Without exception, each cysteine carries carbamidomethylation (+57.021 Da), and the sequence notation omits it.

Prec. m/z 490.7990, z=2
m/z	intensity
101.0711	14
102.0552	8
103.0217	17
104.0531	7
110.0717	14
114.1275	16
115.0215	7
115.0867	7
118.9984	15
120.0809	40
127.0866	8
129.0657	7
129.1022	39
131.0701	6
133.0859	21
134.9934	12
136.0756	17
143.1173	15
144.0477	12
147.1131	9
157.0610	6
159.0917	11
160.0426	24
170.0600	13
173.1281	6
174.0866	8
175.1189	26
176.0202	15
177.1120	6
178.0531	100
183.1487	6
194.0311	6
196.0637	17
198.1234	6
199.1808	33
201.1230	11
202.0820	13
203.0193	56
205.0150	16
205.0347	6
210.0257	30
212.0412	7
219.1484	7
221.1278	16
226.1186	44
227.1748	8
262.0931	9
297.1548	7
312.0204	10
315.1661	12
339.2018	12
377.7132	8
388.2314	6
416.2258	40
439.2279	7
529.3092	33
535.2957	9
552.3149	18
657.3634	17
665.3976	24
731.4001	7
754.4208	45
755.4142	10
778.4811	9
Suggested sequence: LLPQLPSGR (0.99)
PTMs: none
Chemical formula: C44H77N13O12
Monoisotopic mass: 979.5815 Da
Matched intensity: 21%
Bond coverage: 5 of 8
Order not fixed by the main ion series: P6-G8
Matched peaks: 101.0711 [imm(Q)], 175.1189 [y1], 199.1808 [a2], 227.1748 [b2], 377.7132 [y7(2+)], 416.2258 [y4], 529.3092 [y5], 657.3634 [y6], 754.4208 [y7]

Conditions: Sample species: Mus musculus. Sample conditions: strain: C57BL/6; material: testis lysate; treatment: anti-TSSK2 immunoprecipitation; extract: co-immunoprecipitation on Protein G beads. Protein digestion was performed with trypsin. Run on Q Exactive HF, fragmented with HCD.